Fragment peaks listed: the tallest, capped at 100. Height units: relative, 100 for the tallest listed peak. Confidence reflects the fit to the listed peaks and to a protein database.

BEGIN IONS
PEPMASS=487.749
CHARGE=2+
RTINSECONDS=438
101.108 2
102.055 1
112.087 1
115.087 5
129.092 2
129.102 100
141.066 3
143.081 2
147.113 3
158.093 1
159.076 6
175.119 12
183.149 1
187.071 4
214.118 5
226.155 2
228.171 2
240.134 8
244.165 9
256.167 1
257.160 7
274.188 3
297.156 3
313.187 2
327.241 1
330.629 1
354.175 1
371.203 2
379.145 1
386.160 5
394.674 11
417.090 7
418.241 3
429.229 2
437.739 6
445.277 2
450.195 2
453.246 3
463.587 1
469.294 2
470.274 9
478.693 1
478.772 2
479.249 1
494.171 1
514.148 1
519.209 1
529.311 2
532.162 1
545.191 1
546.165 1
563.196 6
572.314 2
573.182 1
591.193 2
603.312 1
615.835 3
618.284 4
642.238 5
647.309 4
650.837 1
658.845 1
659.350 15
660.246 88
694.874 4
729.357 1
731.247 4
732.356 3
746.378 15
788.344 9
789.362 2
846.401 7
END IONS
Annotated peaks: 175.12: y1; 274.19: y2; 603.31: y5; 732.36: y6; 846.40: y7; 158.09: y1-NH3; 257.16: y2-NH3; 354.18: b3-H2O; 101.11: a1; 102.06: imm E; 112.09: imm R-NH3
Likeliest peptide: KNEAEEVR
Certainty: strong
Molecular formula: C39H67N13O16 | Bonds covered: 5 of 7 | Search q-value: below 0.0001 | Protein: GMP synthase (glutamine-hydrolyzing) (Amuc_0738, B2UQ39)

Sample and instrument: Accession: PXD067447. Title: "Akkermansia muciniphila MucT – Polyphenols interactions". Sample source (organism): Akkermansia muciniphila ATCC BAA-835. Recorded for this sample: strain: MucT (ATCC BAA-835); material: cells; medium: basal medium; treatment: vehicle control; time: 21 h. Peptides were generated by digestion with trypsin. How were the spectra acquired? On Orbitrap Exploris 480, using HCD.